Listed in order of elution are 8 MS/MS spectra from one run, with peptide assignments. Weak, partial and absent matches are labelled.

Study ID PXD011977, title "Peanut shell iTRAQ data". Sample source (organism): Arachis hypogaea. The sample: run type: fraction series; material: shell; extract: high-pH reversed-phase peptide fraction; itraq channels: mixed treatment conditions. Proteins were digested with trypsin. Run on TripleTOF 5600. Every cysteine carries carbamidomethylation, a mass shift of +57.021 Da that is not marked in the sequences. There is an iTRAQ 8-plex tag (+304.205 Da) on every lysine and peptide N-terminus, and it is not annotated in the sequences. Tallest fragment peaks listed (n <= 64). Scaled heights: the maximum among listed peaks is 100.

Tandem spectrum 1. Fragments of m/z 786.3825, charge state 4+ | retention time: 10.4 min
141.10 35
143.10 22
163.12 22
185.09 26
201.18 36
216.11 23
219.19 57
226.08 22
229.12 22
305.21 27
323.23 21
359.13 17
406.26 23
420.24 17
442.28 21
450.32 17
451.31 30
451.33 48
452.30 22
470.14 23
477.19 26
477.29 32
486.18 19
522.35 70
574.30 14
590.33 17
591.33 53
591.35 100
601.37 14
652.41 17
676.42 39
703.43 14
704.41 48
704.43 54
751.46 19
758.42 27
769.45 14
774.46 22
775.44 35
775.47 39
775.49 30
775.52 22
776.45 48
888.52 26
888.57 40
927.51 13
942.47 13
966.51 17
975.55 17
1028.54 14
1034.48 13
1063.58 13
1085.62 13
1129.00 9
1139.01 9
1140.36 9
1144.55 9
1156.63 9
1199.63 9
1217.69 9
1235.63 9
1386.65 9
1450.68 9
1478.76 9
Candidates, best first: {"TANIALSQNM[Oxidation]GGEDQNDPSNNEAK": "90%"}
Mods: oxidation on M10; Matched intensity: 28%; Residues the ladder does not order: L6-N9, M10-G12, E13-D17, S19-E22
Identified fragments: b1 at 406.26, y1 at 451.33, b2 at 477.29, y2 at 522.35, b3-NH3 at 574.30, b3 at 591.35, b4 at 704.43, b5 at 775.47, y6 at 966.51, y7 at 1063.58, b8-H2O at 1085.62, b9 at 1217.69, b12 at 1478.76

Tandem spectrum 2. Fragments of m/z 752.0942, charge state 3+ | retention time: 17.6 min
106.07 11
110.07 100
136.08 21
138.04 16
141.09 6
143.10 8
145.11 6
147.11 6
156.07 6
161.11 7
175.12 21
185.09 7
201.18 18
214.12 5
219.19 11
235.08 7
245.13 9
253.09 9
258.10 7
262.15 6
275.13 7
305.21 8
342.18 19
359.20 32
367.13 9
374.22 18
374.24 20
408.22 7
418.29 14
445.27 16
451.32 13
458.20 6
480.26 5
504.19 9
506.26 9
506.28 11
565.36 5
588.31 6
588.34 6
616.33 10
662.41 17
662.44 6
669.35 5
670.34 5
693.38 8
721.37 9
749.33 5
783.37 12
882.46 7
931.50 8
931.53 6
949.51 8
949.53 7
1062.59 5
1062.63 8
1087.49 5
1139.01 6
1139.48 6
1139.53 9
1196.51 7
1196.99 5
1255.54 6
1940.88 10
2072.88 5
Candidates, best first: {"ISQTNTLQLTSTPNK": "90%"}
Mods: only the fixed ones; Matched intensity: 11%; Residues the ladder does not order: S2-T6, Q8-T12
Identified fragments: b1 at 418.29, y1 at 451.32, y2 at 565.36, y8-NH3++ at 588.34, y3 at 662.41, b6-H2O at 931.50, b6 at 949.53, b7 at 1062.59

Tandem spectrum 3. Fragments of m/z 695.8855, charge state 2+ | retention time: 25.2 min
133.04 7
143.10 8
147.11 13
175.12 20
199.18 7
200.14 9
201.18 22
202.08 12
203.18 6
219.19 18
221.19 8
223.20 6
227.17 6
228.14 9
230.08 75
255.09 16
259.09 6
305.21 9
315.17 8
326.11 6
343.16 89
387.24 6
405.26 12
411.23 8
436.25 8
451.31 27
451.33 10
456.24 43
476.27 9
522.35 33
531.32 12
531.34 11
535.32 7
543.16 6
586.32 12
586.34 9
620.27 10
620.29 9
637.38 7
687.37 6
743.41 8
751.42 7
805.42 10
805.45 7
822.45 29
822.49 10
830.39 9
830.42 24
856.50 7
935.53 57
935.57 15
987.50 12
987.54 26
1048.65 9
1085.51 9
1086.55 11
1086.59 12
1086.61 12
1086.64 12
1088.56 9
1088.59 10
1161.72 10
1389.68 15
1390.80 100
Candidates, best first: {"MVLPDGSVLR": "90%"}
Mods: only the fixed ones; Matched intensity: 7%; Residues the ladder does not order: P4-D5, G6-L9
Identified fragments: y1 at 175.12, intact tag at 305.21, y6-NH3++ at 315.17, b1 at 436.25, y5 at 531.32, b2 at 535.32, y7 at 743.41, y8 at 856.50

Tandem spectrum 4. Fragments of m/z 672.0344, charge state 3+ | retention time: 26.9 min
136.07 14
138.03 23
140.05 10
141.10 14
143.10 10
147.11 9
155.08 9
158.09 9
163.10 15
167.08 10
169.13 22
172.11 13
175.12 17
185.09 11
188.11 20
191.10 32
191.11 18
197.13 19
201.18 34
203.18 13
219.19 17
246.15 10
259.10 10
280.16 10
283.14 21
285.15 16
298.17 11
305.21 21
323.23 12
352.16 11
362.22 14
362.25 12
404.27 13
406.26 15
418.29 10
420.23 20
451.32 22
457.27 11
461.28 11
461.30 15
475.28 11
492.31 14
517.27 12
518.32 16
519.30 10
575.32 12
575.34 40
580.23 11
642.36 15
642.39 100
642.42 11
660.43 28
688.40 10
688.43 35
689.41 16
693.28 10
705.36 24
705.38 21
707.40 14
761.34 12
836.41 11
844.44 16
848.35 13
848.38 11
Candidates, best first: {"GVGGLPGQSLSDPSIIGR": "45%", "GVGGLPGQSLSDPSLIGR": "45%"}
The I/L forms fit the peaks equally well.
Identified fragments (best match): y1-NH3 at 158.09, y1 at 175.12, int(PSI-H2O) at 280.16, int(PSI) at 298.17, intact tag at 305.21, b2 at 461.30, b3 at 518.32, b4 at 575.34, y6 at 642.39, a5 at 660.43, b5 at 688.43, y8 at 844.44

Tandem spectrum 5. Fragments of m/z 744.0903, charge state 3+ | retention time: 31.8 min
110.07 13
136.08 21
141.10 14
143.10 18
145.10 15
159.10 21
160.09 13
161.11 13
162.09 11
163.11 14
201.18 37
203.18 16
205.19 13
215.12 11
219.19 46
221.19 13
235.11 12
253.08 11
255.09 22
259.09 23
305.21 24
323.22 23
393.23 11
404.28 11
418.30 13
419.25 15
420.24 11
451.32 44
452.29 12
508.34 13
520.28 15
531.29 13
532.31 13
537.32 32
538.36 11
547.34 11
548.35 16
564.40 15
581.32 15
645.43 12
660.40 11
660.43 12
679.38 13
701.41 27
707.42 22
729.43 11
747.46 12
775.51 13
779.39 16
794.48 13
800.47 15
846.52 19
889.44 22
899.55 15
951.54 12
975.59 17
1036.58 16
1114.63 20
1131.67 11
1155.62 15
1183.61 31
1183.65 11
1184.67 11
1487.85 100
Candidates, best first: {"IEISVQTGAQVVYSK": "99%"}
Mods: only the fixed ones; Matched intensity: 20%; Residues the ladder does not order: Q6-Q10, Y13-S14
Identified fragments: imm Y at 136.08, intact tag at 305.21, b1 at 418.30, y1 at 451.32, b2 at 547.34, b3 at 660.43, y3 at 701.41, b4 at 747.46, y4 at 800.47, b5 at 846.52, y5 at 899.55, b8-H2O at 1114.63

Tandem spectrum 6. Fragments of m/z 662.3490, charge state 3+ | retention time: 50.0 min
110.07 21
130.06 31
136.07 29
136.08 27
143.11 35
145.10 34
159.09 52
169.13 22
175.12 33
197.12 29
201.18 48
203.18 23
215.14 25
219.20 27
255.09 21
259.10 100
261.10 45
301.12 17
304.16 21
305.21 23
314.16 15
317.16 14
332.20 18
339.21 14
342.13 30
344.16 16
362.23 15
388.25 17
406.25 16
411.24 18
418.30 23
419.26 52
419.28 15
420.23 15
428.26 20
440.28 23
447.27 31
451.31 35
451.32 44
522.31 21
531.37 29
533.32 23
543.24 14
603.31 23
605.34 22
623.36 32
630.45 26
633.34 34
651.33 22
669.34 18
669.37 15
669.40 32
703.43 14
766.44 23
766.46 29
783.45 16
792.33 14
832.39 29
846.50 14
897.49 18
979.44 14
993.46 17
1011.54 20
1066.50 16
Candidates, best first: {"NLEIEANDIFAIYR": "90%"}
Mods: only the fixed ones; Matched intensity: 11%; Residues the ladder does not order: L2-A6, D8-I9, A11-Y13
Identified fragments: y1 at 175.12, intact tag at 305.21, b1 at 419.26, y4 at 522.31, y5 at 669.37, y7 at 897.49, y8 at 1011.54

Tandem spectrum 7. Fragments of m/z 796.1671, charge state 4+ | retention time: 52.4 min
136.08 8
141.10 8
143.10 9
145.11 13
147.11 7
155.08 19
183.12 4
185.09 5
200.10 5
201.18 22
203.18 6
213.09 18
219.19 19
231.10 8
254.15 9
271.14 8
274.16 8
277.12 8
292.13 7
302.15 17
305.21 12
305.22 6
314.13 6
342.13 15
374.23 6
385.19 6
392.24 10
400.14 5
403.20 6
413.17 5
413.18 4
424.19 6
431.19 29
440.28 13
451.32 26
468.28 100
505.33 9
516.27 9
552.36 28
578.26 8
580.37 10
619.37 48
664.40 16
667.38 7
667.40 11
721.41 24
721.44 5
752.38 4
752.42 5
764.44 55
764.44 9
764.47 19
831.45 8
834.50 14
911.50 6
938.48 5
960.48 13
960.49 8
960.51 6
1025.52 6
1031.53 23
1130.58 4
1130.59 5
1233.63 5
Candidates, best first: {"YPVGISGDGTVTELPGFEFFPDTK": "90%"}
Mods: only the fixed ones; Matched intensity: 38%; Residues the ladder does not order: P2-V3, S6-F20
Identified fragments: imm Y at 136.08, int(PVG) at 254.15, int(PGF) at 302.15, int(PDT) at 314.13, int(PGFE) at 431.19, a1 at 440.28, y1 at 451.32, b1 at 468.28, y2 at 552.36, int(PGFEF) at 578.26, b3 at 664.40, y3 at 667.40, b4 at 721.41, y4 at 764.44, b5 at 834.50
Probable second peptide in the scan: SINPDEAVAYGAAVQAAILSGEGDEK, 4+, precursor 796.67. Ions: b2 at 505.33, b3 at 619.37, b5 at 831.45, y6 at 938.48, b6 at 960.49, b7 at 1031.53, b8 at 1130.59

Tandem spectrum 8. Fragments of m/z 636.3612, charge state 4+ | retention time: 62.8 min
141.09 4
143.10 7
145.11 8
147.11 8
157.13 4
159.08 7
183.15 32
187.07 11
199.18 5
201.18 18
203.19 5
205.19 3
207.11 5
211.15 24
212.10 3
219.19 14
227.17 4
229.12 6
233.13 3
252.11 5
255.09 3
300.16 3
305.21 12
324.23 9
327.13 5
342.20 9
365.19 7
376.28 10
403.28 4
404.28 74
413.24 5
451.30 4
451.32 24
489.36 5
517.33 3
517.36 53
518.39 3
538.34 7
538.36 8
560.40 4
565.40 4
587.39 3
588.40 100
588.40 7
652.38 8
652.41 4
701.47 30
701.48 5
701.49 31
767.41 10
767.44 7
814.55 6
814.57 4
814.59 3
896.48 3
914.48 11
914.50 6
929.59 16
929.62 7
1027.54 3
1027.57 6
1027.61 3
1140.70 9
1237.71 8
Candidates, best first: {"VIALLDAASFPILFDNSK": "99%"}
Mods: only the fixed ones; Matched intensity: 49%; Residues the ladder does not order: A7-F10, P11-I12
Identified fragments: int(AS) at 159.08, int(DA) at 187.07, int(LL) at 227.17, int(LD) at 229.12, intact tag at 305.21, int(PIL) at 324.23, int(LLD) at 342.20, a1 at 376.28, b1 at 404.28, int(ALLD) at 413.24, y1 at 451.32, a2 at 489.36, b2 at 517.36, y2 at 538.34, a3 at 560.40, b3 at 588.40, y3 at 652.38, b4 at 701.49, y4 at 767.41, b5 at 814.57, y5-H2O at 896.48, y5 at 914.48, b6 at 929.59, y6 at 1027.57, b9-H2O at 1140.70, y8 at 1237.71